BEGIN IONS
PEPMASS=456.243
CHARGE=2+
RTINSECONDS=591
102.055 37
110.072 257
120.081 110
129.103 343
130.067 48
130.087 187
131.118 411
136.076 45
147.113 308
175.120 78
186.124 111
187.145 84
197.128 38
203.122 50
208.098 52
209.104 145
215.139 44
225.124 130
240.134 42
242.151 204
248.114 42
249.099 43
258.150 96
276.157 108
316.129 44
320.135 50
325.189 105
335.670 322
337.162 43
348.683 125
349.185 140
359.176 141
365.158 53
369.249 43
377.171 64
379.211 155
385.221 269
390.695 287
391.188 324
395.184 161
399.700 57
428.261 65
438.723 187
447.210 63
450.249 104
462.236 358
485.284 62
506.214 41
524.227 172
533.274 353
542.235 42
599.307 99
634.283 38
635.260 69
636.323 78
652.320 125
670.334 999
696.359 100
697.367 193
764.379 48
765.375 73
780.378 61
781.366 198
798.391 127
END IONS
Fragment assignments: 147.113: y1+, 276.157: y2+, 462.236: y3+, 533.274: y4+, 670.334: y5+, 335.670: y5++, 798.391: y6+, 399.700: y6++, 242.151: b2+, 379.211: b3+, 450.249: b4+, 636.323: b5+, 765.375: b6+, 129.103: y1-H2O+, 130.087: y1-NH3+, 652.320: y5-H2O+, 780.378: y6-H2O+, 781.366: y6-NH3+, 390.695: y6-H2O++, 391.188: y6-NH3++, 225.124: b2-NH3+, 209.104: HA internal, 316.129: WE internal, 337.162: QHA internal, 395.184: HAW internal, 524.227: HAWE internal, 102.055: imm E, 110.072: imm H
Best hit: LQHAWEK (0.99)
Mods: none
Share of listed intensity explained: 64%
Bond coverage: 6 of 6
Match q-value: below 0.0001
Protein match: ABC transporter, ATP-binding protein/permease protein (DVU_1017, Q72DB2)
Location: 406-412
Species: Nitratidesulfovibrio vulgaris
Precursor neutral mass: 910.471 Da
Residues the ladder does not order: none

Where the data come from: Organisms in this study: Nitratidesulfovibrio vulgaris str. Hildenborough and Methanococcus maripaludis S2. Sample conditions: material: whole cells; medium: CCMA medium, anaerobic, 37 °C; time: stationary phase. The protease used was trypsin. MS instrument: Orbitrap Exploris 480 | fragmentation: HCD.